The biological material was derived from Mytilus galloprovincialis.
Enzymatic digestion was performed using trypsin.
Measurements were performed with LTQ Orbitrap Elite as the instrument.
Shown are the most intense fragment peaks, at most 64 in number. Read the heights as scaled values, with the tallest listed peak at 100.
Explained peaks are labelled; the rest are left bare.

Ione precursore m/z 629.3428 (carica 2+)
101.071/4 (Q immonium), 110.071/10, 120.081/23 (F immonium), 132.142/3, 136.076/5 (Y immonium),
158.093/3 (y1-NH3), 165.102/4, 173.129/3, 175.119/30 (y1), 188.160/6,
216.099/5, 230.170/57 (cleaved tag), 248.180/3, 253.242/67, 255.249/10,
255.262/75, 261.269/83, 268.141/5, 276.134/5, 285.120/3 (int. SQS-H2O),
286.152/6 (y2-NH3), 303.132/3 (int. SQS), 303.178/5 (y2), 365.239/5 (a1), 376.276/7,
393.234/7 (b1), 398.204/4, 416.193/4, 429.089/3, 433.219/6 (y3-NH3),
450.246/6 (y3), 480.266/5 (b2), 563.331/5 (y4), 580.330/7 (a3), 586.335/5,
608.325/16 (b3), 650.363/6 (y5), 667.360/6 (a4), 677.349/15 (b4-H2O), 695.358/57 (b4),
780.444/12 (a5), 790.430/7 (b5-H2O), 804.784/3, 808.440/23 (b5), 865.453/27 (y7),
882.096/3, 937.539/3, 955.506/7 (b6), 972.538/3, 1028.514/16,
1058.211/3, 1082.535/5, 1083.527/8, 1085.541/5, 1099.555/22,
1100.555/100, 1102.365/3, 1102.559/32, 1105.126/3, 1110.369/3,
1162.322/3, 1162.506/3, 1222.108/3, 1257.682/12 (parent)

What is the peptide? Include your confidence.
1. (tmt)-YSQSIFQR: 99%

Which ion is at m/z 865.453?
The m/z 865.453 peak is y7, meaning the last 7 residues (SQSIFQR), charge 1+.

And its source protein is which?
Cilia- and flagella-associated protein 251 (MGAL_10B054401, A0A8B6G5Z8), residues 405 to 412 (shared; other genes: 1).

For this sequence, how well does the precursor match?
The theoretical m/z is 629.3431, which gives an error of -0.5 ppm.

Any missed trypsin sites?
Count: 0.